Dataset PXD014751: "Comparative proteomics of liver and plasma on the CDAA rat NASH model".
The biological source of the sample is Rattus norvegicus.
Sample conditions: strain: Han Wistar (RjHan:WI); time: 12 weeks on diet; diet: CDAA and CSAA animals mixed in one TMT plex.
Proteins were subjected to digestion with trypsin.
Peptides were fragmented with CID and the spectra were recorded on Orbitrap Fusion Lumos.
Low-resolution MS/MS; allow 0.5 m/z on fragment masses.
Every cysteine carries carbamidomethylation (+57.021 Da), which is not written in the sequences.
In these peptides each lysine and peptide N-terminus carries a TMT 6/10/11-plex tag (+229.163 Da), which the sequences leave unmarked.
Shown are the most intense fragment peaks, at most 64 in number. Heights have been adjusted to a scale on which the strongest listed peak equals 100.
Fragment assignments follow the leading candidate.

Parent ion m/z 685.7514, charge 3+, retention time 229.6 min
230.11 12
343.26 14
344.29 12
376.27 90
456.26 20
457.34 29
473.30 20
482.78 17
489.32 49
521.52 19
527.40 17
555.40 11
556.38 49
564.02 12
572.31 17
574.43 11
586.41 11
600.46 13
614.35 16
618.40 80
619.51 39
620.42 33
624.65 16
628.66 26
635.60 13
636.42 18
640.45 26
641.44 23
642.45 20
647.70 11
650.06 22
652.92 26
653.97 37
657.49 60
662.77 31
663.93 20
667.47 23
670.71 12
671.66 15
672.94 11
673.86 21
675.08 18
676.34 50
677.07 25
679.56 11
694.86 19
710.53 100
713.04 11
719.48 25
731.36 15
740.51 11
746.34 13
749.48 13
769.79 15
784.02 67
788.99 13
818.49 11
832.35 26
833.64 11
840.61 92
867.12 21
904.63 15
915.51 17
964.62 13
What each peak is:
mz,ion
376.27,y1
489.32,y2
618.40,y3
731.36,y4
818.49,y5
527.40,b3
640.45,b4
964.62,b7
482.78,b7++
662.77,b11++
784.02,b13++
840.61,b14++
653.97,b11-H2O++
710.53,b12-H2O++
719.48,b12++ or b5-H2O
Putative IDs: {"ALLLPNISDASIELK": "99%"}
Formula: C88[13C]8H165N19[15N]2O27
Precursor error: -3.4 ppm
Bond coverage: 8 of 14
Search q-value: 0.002
Protein: Interferon gamma inducible protein, isoform CRA_a (Ifi47, A6HDU9)
Protein positions: 277-291
Species: Rattus norvegicus
Neutral mass: 2054.232 Da